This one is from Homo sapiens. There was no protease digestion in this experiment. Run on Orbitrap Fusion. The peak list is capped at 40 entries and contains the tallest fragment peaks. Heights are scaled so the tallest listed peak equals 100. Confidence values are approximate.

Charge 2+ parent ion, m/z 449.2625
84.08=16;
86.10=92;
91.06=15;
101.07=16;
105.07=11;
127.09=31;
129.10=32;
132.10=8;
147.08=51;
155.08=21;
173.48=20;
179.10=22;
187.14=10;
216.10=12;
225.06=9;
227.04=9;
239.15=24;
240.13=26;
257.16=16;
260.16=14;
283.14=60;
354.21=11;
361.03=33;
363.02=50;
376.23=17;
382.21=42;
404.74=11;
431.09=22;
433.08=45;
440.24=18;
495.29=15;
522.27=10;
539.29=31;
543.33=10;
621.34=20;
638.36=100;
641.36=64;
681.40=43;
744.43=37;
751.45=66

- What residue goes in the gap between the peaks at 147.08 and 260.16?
  A residue mass of 113.08, that of leucine or isoleucine (L/I), matches the observed gap of 113.08.

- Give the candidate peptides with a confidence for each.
  KQPGQVIGA
ID confidence: very high

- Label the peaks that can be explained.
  [(147.08, "y2"), (260.16, "y3"), (641.36, "y7"), (257.16, "b2"), (354.21, "b3"), (539.29, "b5"), (638.36, "b6"), (751.45, "b7"), (376.23, "b7 2+"), (404.74, "b8 2+"), (239.15, "b2-H2O"), (240.13, "b2-NH3"), (522.27, "b5-NH3"), (621.34, "b6-NH3"), (127.09, "int(PG-CO)"), (155.08, "int(PG)"), (283.14, "int(QPG)"), (382.21, "int(PGQV)"), (495.29, "int(PGQVI)"), (84.08, "imm(K-NH3)"), (86.10, "imm(L/I)"), (101.07, "imm(Q)")]

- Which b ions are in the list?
  b2, b3, b5, b6, b7 and b8.

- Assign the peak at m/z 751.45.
  The ion b7 accounts for m/z 751.45: the first 7 residues (KQPGQVI), charge 1+.

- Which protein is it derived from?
  YEATS domain-containing protein 2 (YEATS2, Q9ULM3), residues 504 to 512.

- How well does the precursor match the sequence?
  The calculated m/z equals 449.2613; accordingly, the error equals +2.8 ppm.